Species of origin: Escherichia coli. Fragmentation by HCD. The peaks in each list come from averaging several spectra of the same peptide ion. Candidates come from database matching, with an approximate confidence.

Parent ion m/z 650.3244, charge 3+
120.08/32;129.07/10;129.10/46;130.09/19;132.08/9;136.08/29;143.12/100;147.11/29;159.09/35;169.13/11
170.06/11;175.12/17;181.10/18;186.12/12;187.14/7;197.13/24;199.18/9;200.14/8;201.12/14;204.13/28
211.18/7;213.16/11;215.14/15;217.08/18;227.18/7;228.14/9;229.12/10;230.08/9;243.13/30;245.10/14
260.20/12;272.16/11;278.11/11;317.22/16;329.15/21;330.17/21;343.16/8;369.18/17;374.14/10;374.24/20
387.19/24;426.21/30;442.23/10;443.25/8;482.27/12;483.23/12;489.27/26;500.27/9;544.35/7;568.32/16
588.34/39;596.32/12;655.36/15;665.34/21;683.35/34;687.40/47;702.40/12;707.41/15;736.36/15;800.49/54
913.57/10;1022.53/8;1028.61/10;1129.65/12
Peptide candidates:
* RPGN[+0.9840]GISPM[+15.9949]EWYNLLGK (confidence 99%)
Modifications: deamidation on N4 and oxidation on M9; Chemical formula: C87H133N23O26S; Calculated mass: 1947.9513 Da; Share of listed intensity explained: 34%
Peak identities: y1-H2O at 129.10, immonium W at 159.09, b7 at 683.35, b4 at 426.21, immonium Y at 136.08, y1 at 147.11, y2 at 204.13, b7-H2O at 665.34, y1-NH3 at 130.09, a6 at 568.32, y3 at 317.22, a7 at 655.36, y6 at 707.41, y2-H2O at 186.12, b5 at 483.23, b6 at 596.32, internal-PM[+15.9949]E at 374.14, internal-GN[+0.9840]G at 230.08, internal-GN[+0.9840]GI at 343.16, y8 at 1022.53, y5 at 544.35